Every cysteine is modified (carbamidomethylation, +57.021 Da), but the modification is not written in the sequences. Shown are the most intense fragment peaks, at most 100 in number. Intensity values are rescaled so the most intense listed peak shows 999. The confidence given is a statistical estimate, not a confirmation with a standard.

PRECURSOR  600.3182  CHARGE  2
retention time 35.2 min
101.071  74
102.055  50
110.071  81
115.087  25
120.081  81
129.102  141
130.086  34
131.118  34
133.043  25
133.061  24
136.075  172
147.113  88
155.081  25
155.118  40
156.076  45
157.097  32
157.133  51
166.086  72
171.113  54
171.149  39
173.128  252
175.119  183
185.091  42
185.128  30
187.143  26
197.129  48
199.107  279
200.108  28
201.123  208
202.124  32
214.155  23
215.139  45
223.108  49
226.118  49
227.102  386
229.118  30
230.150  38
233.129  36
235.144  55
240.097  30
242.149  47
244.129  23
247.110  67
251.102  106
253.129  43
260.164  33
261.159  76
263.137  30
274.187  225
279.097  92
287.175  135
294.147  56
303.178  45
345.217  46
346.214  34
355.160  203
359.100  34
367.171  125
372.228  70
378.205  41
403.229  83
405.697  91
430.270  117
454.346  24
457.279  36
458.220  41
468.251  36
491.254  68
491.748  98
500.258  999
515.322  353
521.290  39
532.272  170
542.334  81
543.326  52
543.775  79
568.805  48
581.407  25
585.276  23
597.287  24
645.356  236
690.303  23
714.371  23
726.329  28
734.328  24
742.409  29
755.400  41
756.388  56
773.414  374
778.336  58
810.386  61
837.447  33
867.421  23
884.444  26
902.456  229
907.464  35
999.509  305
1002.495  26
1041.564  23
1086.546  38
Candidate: LSPEQLEEVR (99%)
PTMs: none | Chemical formula: C51H86N14O19 | Precursor error: +2.1 ppm | Share of listed intensity explained: 57% | Bonds covered: 9 of 9 | Source protein: Phosphorylase b kinase gamma catalytic chain, liver/testis isoform (PHKG2, P15735) | Residues: 62-71 | Measured neutral mass: 1198.622 Da
Annotated peaks: 101.071 = imm. Q, 102.055 = imm. E, 157.097 = internal-SP-CO, 173.128 = a2, 175.119 = y1, 185.091 = internal-SP, 199.107 = internal-PE-CO, 200.108 = internal-PE-CO 13C, 201.123 = b2, 214.155 = internal-QL-CO, 227.102 = internal-PE, 229.118 = internal-EV, 242.149 = internal-QL, 274.187 = y2, 355.160 = internal-PEQ, 378.205 = y6-H2O^2+, 403.229 = y3, 491.254 = y8-H2O^2+, 491.748 = y8-NH3^2+, 500.258 = y8^2+, 532.272 = y4, 543.775 = y9^2+, 597.287 = internal-PEQLE, 645.356 = y5, 726.329 = internal-PEQLEE, 755.400 = y6-H2O, 756.388 = y6-NH3, 773.414 = y6, 884.444 = y7-H2O, 902.456 = y7, 999.509 = y8, 1086.546 = y9

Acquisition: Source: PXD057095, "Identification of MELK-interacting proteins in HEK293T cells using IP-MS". Species of origin: Homo sapiens. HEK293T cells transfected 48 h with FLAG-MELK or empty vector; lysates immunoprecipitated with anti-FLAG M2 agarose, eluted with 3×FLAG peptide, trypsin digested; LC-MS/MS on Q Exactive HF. The sample: strain: HEK293T; material: cell lysate; extract: anti-FLAG immunoprecipitate, 3×FLAG peptide eluate; time: 48 h after transfection. The protein sample was treated with trypsin for digestion. How were the spectra acquired? On Q Exactive HF, using HCD.